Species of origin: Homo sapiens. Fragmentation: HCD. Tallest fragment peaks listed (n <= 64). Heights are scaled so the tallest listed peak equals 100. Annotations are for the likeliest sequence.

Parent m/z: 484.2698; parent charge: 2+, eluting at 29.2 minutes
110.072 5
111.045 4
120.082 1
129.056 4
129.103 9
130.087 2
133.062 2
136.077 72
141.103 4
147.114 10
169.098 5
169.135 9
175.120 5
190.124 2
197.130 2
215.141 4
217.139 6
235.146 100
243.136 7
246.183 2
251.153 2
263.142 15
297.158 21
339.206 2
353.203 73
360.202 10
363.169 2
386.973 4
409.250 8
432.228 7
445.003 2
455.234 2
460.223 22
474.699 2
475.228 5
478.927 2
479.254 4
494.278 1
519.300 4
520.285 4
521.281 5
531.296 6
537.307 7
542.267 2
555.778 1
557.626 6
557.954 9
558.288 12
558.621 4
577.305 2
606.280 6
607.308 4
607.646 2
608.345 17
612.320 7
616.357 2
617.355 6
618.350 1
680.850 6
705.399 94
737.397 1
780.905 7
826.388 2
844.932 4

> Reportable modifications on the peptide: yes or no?
The answer is no.

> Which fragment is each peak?
235.146 (a2) | 705.399 (y6) | 353.203 (y6++) | 136.077 (Imm-Y) | 460.223 (int. PAQY) | 297.158 (int. PAQ) | 608.345 (y5) | 263.142 (b2) | 147.114 (y1) | 129.103 (y1-H2O) | 169.135 (int. VP-CO) | 409.250 (y3) | 537.307 (y4) | 169.098 (int. PA) | 141.103 (int. PA-CO) | 519.300 (y4-H2O) | 520.285 (y4-NH3) | 130.087 (y1-NH3) | 246.183 (y2) | 363.169 (int. AQY) | 542.267 (b5-NH3) | 197.130 (int. VP)

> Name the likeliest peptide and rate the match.
YVPAQYVK
Confidence: 0.99